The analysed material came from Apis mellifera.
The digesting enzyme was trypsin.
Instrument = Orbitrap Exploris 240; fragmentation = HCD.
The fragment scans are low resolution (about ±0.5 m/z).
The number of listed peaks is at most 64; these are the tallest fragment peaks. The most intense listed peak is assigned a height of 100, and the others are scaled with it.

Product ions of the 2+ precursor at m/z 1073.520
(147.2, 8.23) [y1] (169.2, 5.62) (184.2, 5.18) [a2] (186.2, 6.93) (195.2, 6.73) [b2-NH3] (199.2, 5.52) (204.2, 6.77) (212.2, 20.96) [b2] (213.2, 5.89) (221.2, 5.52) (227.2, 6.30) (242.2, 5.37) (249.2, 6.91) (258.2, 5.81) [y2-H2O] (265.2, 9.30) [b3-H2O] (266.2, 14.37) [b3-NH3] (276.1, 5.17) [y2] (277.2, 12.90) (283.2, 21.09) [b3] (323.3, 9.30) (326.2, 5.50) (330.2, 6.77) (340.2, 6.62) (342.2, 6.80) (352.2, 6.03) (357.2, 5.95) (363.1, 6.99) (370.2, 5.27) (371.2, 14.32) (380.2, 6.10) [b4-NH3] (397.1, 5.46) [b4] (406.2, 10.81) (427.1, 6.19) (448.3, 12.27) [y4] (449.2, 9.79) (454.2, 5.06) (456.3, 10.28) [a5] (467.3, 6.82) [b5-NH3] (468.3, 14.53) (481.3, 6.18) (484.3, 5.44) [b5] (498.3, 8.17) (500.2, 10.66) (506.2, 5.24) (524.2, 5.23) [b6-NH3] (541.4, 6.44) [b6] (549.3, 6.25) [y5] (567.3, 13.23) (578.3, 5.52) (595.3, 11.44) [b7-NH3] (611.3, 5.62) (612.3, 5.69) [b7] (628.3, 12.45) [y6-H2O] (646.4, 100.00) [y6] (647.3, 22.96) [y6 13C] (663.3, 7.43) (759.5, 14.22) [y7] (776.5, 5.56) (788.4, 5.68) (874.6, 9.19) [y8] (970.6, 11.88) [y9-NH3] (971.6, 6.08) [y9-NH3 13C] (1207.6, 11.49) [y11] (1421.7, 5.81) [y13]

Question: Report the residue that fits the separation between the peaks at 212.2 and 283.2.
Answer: Observed 71.0, residue mass 71.0, matched to alanine (A).

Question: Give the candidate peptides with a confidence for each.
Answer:
1. NPANSGAIDVGYIDIPTGDEK: secure

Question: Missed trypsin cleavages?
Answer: The peptide contains none.

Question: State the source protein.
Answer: Cathepsin L1 (552756, A0A7M7GMF0), residues 222 to 242.